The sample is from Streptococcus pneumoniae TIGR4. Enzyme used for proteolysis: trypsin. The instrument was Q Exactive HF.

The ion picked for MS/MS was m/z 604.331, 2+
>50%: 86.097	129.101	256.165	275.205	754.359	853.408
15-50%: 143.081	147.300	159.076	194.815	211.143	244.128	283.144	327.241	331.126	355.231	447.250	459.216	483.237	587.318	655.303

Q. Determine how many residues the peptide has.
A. 12 amino acid residues.

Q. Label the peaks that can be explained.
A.
| m/z | ion |
|---|---|
| 86.097 | immonium L/I |
| 143.081 | b2 |
| 256.165 | b3 |
| 327.241 | a4 |
| 355.231 | b4 |
| 483.237 | y4 |
| 655.303 | y6 |
| 754.359 | y7 |

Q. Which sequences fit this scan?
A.
- AALVVVGDHNGR: 99%

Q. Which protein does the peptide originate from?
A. Small ribosomal subunit protein uS5 (rpsE, P66581), residues 33 to 44.

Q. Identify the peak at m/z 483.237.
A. For m/z 483.237, the assignment is y4: the last 4 residues (HNGR), charge 1+.